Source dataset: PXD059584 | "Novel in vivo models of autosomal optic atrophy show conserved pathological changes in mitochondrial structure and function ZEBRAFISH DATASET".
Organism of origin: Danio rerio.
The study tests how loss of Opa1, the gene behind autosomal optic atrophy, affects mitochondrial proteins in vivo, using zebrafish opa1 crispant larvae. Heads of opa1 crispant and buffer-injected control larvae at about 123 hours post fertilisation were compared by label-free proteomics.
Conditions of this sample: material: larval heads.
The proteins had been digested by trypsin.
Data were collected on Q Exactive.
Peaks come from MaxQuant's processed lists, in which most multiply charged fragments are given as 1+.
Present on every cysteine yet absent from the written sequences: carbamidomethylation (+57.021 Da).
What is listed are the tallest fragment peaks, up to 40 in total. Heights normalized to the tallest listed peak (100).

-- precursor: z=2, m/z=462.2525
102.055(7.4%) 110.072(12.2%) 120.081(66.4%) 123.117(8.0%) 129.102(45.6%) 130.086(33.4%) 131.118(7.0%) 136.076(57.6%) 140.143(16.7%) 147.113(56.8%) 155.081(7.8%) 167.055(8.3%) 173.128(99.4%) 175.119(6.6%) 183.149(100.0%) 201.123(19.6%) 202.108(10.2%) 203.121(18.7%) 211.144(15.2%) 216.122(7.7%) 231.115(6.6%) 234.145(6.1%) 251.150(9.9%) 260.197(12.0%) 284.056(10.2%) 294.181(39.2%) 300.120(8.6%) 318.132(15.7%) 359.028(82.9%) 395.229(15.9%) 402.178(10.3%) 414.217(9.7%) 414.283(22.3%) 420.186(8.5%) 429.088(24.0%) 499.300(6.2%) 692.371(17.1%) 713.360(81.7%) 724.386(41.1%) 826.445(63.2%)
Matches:
  PLGNFTFK [99%]
Modified residues: none; Matched intensity: 48%; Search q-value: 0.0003; Observed mass: 922.490 Da
Identified fragments:
* 120.081 = imm F
* 129.102 = y(1)-H2O
* 130.086 = y(1)-NH3
* 147.113 = y(1)
* 183.149 = a(2)
* 211.144 = b(2)
* 294.181 = y(2)
* 395.229 = y(3)
* 420.186 = int(GNFT)
* 713.360 = y(6)
* 826.445 = y(7)